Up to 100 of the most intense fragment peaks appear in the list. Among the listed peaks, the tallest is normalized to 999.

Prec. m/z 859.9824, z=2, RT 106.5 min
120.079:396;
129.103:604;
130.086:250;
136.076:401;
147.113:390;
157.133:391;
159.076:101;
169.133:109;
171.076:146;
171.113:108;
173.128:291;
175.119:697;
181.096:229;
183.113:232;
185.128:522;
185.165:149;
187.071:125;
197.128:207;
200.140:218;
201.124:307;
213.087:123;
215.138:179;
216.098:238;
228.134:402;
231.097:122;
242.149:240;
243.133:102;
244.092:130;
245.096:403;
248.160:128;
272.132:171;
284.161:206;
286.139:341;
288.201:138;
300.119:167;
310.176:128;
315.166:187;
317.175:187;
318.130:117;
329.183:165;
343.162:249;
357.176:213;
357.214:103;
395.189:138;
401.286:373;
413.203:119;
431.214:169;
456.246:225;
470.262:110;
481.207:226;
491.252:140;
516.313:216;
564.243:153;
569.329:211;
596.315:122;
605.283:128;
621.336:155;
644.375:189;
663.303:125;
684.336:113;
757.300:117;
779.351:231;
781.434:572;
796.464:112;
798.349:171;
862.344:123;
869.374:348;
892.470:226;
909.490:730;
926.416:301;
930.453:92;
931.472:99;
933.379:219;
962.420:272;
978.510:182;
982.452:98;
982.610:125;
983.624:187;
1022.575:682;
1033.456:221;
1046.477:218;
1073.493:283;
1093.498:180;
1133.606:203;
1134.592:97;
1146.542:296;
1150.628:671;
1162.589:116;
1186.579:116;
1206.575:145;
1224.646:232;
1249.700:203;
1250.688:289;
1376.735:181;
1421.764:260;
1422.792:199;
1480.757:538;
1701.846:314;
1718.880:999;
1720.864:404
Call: IALGDVQIQHQDLIR
Confidence in the match: 0.99
Modifications: none; Molecular formula: C75H127N23O23; Mass error: +1.6 ppm; Matched intensity: 30%; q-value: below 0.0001
Peak labels:
175.119 → y1
288.201 → y2
401.286 → y3
516.313 → y4
644.375 → y5
781.434 → y6
909.490 → y7
1022.575 → y8
1150.628 → y9
1249.700 → y10
185.128 → b2
470.262 → b5
569.329 → b6
892.470 → y7-NH3
1133.606 → y9-NH3
157.133 → a2
242.149 → internal ALG
286.139 → internal LGD
343.162 → internal DVQ
357.176 → internal QDL
456.246 → internal DVQI

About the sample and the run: organism=Schistosoma mansoni. Sample details: material: male head; time: adult, 45 days after mouse infection; sex: male. Protease: trypsin.